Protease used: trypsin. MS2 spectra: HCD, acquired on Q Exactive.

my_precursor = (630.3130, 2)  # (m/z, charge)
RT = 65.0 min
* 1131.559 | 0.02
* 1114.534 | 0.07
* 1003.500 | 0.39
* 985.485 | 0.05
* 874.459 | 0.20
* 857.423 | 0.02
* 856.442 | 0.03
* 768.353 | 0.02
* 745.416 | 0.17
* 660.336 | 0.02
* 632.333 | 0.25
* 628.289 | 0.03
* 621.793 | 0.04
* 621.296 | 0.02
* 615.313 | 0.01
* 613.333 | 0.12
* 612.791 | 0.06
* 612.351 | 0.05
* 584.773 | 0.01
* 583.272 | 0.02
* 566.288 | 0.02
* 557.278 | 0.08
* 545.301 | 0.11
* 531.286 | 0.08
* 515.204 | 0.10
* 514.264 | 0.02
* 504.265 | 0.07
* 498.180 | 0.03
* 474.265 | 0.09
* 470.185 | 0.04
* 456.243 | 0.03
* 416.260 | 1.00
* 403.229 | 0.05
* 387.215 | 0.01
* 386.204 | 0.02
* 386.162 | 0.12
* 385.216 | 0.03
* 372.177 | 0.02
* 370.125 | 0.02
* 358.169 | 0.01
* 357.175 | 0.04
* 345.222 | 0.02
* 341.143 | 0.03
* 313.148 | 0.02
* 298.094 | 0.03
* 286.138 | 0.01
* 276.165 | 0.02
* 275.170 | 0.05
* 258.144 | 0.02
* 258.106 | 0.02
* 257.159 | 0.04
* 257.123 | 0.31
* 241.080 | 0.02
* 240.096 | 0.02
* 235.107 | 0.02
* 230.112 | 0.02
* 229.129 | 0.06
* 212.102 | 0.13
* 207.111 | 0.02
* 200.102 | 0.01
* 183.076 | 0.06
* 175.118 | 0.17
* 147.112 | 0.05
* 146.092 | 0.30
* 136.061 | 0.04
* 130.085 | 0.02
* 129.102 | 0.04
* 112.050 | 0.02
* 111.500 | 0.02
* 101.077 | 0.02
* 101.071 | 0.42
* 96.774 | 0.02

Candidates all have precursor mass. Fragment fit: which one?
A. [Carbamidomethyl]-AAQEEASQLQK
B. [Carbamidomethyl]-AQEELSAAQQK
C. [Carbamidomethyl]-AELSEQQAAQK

B, namely [Carbamidomethyl]-AQEELSAAQQK.

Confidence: fairly high, 85%
Peaks accounted for:
- a1, 101.07
- y1-H2O, 129.10
- y1-NH3, 130.09
- y1, 147.11
- internal-AQ, 200.10
- internal-SAA-H2O, 212.10
- a2, 229.13
- internal-SAA, 230.11
- b2-NH3, 240.10
- b2, 257.12
- y2-H2O, 257.16
- internal-QE, 258.11
- y2-NH3, 258.14
- y2, 275.17
- a3, 358.17
- internal-EEL, 372.18
- y3-H2O, 385.22
- b3, 386.16
- y3-NH3, 386.20
- y3, 403.23
- y4, 474.27
- b4-NH3, 498.18
- b4, 515.20
- y5, 545.30
- y10-H2O^2, 557.28
- y10^2, 566.29
- precursor-NH3^2, 621.79
- b5, 628.29
- y6, 632.33
- y7, 745.42
- b7-H2O, 768.35
- y8-H2O, 856.44
- y8, 874.46
- y9-H2O, 985.49
- y9, 1003.50
- y10-NH3, 1114.53
- y10, 1131.56